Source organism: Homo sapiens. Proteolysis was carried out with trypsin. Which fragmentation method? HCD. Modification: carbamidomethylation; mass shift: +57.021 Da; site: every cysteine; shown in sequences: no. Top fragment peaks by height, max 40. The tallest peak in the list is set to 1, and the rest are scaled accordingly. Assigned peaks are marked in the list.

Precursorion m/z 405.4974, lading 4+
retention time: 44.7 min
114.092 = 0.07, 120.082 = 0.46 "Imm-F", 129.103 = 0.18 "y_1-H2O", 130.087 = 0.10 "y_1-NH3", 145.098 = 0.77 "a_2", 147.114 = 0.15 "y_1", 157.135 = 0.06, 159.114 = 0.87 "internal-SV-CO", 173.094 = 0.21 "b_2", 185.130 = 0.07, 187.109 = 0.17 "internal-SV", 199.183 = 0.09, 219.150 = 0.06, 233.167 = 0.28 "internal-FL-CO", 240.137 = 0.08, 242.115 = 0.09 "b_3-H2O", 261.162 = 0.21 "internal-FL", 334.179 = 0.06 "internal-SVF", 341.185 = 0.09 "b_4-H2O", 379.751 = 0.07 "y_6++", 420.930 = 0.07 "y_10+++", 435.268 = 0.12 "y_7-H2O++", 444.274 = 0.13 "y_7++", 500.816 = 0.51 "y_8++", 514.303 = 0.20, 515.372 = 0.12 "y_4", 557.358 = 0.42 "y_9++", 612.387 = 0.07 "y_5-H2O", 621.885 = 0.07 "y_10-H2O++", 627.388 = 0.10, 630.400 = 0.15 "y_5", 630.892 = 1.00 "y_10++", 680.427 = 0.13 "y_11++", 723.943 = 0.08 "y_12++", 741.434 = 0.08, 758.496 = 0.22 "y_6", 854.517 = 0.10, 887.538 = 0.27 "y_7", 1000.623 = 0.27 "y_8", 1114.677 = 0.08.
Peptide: TASVFLLEKDRLVK
ID confidence: very strong, 99%
Modifications: none | Calculated mass: 1617.9454 Da | Share of listed intensity explained: 88% | Bonds covered: 10 of 13 | From protein: THO complex subunit 3 (THOC3, Q96J01) | Position in protein: 78-91 | Neutral mass: 1617.960 Da